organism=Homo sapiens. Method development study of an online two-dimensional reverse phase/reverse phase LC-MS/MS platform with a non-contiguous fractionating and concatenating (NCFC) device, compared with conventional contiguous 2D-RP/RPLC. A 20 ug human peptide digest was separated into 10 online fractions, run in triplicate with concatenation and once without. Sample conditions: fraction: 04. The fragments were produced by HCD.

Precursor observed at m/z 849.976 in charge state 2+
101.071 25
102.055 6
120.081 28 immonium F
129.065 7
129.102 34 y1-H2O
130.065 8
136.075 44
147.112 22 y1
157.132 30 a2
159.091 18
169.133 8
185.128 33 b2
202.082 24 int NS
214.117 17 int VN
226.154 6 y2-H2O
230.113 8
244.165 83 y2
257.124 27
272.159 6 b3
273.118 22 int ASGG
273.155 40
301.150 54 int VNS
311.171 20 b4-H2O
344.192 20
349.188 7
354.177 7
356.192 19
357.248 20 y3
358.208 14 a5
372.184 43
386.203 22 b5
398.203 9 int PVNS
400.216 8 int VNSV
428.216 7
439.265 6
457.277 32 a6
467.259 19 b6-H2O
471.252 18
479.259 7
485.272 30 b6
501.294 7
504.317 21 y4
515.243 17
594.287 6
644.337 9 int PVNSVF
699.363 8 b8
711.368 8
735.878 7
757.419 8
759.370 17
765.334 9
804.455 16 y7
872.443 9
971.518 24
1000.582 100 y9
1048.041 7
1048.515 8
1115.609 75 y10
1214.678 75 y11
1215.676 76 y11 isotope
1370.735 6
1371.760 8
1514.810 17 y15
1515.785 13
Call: IASGGVVDPVNSVFLPK (confidence 0.99)
Modifications: none
Elemental formula: C78H127N19O23
Intensity explained: 66%
Protein match: Desmoplakin (DSP, P15924)
Position in protein: 2129-2145
Observed mass: 1697.937 Da
Residues the ladder does not order: I1-A2, P9-V10, N11-V13